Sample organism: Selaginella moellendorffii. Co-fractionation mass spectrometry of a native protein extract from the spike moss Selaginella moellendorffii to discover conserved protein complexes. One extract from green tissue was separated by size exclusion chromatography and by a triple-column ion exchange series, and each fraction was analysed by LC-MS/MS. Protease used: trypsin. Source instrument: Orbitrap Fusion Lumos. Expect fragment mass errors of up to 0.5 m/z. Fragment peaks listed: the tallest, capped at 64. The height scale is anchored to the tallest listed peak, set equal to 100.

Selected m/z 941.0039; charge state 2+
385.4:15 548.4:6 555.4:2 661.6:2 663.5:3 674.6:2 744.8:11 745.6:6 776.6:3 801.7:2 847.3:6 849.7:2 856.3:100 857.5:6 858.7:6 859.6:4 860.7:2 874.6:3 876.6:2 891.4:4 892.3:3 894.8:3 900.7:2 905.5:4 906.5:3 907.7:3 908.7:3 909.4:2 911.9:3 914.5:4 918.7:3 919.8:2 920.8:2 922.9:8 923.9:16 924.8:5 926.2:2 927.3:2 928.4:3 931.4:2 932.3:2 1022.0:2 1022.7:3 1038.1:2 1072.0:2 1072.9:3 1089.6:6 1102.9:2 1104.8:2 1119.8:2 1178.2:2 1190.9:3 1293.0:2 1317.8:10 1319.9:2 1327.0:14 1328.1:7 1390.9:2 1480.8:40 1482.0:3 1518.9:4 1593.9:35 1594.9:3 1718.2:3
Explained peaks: y8 (874.6), y12 (1327.0), y16++ (856.3), b6 (555.4), b9-H2O (876.6), y12 M+1 (1328.1)
Best match: VAPGTEPEILTDAVIAER (prob. 80%)